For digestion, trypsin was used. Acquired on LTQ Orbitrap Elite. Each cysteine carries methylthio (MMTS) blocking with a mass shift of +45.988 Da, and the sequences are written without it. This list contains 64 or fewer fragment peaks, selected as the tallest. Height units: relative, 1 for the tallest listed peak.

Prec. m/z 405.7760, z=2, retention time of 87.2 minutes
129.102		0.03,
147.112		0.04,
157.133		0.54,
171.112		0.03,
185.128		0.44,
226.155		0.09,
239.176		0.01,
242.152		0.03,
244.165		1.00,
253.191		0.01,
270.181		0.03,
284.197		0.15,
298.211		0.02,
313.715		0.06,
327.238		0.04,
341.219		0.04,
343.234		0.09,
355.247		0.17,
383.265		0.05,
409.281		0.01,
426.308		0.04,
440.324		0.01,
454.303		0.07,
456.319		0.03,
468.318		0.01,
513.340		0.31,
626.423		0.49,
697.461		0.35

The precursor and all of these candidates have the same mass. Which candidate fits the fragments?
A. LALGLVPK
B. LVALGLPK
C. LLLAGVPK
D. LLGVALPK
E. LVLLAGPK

Answer A: LALGLVPK. Looking at matched b and y ions, we get 11 for A, 5 for B, 5 for C, 6 for D and 3 for E.

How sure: almost certain
Labelled peaks: 147.112 [y1]; 244.165 [y2]; 343.234 [y3]; 456.319 [y4]; 513.340 [y5]; 626.423 [y6]; 313.715 [y6(2+)]; 697.461 [y7]; 185.128 [b2]; 298.211 [b3]; 468.318 [b5]; 129.102 [y1-H2O]; 226.155 [y2-H2O]; 157.133 [a2]; 440.324 [a5]; 171.112 [int. LG]; 242.152 [int. ALG]; 270.181 [int. GLV]; 284.197 [int. LGL]; 383.265 [int. LGLV]